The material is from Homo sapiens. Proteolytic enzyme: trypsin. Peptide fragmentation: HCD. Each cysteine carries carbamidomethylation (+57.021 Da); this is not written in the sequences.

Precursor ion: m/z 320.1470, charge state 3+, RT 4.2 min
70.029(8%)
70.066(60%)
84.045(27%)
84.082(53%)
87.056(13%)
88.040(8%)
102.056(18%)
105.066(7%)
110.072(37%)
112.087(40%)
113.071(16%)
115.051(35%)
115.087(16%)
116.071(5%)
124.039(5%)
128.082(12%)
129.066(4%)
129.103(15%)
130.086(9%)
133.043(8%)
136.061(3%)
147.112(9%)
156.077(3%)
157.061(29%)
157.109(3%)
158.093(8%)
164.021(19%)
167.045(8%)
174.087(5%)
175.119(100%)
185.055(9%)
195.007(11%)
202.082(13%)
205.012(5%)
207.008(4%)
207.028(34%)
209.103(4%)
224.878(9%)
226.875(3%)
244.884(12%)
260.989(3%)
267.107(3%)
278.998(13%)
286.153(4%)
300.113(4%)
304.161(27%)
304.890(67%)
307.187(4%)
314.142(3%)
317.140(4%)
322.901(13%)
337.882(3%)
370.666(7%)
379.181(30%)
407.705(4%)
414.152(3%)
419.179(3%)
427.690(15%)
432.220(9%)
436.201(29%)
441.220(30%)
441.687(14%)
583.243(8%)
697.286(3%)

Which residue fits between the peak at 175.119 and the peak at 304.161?
Observed difference: 129.042. Matching residue: glutamate (E). Residue mass: 129.043.

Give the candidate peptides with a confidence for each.
1. SNCRHER 99%

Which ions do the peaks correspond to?
- 84.045: Imm-E-H2O
- 87.056: Imm-N
- 102.056: Imm-E
- 110.072: Imm-H
- 112.087: Imm-R-NH3
- 133.043: Imm-C(cam)
- 157.109: y1-H2O
- 158.093: y1-NH3
- 174.087: a2
- 175.119: y1
- 185.055: b2-NH3
- 202.082: b2
- 286.153: y2-H2O
- 304.161: y2
- 314.142: precursor-H2O(3+)
- 370.666: y5-NH3(2+)
- 379.181: y5(2+)
- 427.690: y6-NH3(2+)
- 436.201: y6(2+)
- 441.220: y3
- 583.243: int(CRHE)

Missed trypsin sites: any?
The missed-cleavage count is 1, with no cut after R4.

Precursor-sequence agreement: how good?
Using the theoretical m/z of 320.1472, one obtains an error of -0.8 ppm.

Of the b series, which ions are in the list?
b2.

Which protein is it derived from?
Galectin-3-binding protein (LGALS3BP, Q08380), residues 111 to 117.